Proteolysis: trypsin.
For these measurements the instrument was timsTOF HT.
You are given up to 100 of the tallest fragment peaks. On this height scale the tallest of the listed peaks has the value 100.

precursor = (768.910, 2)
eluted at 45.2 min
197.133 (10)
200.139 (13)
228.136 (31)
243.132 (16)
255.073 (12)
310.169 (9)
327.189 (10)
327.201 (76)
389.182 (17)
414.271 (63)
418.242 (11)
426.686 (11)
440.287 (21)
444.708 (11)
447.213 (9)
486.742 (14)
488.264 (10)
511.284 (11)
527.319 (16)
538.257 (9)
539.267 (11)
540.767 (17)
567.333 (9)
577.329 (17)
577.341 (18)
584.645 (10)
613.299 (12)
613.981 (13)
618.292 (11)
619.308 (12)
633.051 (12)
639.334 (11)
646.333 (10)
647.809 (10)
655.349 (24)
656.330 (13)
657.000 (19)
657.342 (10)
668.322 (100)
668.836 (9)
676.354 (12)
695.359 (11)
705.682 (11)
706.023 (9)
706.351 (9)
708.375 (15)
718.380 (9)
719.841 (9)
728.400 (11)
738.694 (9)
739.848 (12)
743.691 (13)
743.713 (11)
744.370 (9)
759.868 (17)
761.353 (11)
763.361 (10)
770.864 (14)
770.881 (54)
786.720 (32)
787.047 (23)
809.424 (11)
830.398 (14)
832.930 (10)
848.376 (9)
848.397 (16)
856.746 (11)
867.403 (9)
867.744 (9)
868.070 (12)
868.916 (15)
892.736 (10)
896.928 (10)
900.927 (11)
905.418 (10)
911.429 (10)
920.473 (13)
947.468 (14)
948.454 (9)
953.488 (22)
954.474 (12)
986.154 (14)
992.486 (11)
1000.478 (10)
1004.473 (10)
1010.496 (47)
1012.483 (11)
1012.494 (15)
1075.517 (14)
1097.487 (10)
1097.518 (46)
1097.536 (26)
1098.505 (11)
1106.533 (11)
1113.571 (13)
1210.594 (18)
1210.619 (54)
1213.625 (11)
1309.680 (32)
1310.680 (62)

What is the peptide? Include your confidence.
NIVLSGGSTMYPGLK
P(correct): 0.99
Runners-up: none

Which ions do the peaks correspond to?
y4 (414.271) | y5 +Y (577.329) | y6 +M (708.375) | y7 +T (809.424) | y9 +GS (953.488) | y10 +G (1010.496) | y11 +S (1097.536) | y12 +L (1210.619) | y13 +V (1309.680) | y13++ (655.349) | b2 +NI (228.136) | b3 +V (327.201) | b4 +L (440.287) | b5 +S (527.319) | b8 +GGS (728.400) | y10-H2O (992.486) | y13-H2O++ (646.333) | b11-NH3 (1106.533) | a2 (200.139)

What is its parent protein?
Actin, cytoplasmic 2 (NEF87_003313, A0ABY6HUK8), residues 299 to 313.

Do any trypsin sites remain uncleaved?
It has none.

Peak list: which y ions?
y4, y5, y6, y7, y9, y10, y11, y12 and y13.

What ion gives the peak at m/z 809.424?
mz=809.424; ion=y7; description=the last 7 residues (TMYPGLK), charge 1+